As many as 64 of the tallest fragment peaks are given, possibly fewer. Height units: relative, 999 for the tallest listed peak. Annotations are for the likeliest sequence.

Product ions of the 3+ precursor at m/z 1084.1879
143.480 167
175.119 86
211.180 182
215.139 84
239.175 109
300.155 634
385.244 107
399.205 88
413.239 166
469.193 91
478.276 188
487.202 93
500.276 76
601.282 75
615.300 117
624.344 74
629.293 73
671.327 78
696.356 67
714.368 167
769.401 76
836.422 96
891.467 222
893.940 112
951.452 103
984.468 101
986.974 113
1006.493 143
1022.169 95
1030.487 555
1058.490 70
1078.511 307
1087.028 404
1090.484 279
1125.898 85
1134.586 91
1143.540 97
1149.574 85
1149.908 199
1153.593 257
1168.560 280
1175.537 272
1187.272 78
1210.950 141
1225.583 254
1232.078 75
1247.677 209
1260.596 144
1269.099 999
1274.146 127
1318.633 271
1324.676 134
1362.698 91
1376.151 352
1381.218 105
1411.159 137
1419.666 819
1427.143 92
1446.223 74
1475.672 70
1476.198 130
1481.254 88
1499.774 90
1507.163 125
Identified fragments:
y1 175.12
y3 478.28
y7 891.47
y8 1006.49
y9 1134.59
y10 1247.68
y10^2 624.34
y11 1362.70
y12 1499.77
y14^2 836.42
y15^2 893.94
y16^2 951.45
y17^2 986.97
y18^2 1030.49
y19^2 1087.03
y20^2 1168.56
y21^2 1225.58
y22^2 1269.10
y23^2 1318.63
y24^2 1376.15
y25^2 1419.67
y26^2 1476.20
y26^3 984.47
y27^3 1022.17
b3 300.16
b4 413.24
b5 500.28
b6 615.30
b7 714.37
b10 1078.51
y25-NH3^2 1411.16
b7-H2O 696.36
b12-H2O 1260.60
a4 385.24
Proposed sequence: ADLLSDVSNYISADDTAHDLKDANIDW(kyn)LR
Probability correct: 0.85
PTMs: oxidation to kynurenine on W27; Formula: C139H216N38O52; Precursor mass error: -0.2 ppm; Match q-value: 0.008; From protein: Condensin complex subunit dpy-26 (dpy-26, G5EGE9); Species: Caenorhabditis elegans; Order not shown by the fragments: A1-D2, T16-A17, A23-D26, W27-L28

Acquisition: Sample species: Caenorhabditis elegans. Recorded for this sample: treatment: BS3 cross-linking; dose: 0.5 mM BS3; extract: in-gel trypsin digest of cross-linked bands. Digestion: trypsin. The mass spectrometer was Orbitrap Ascend.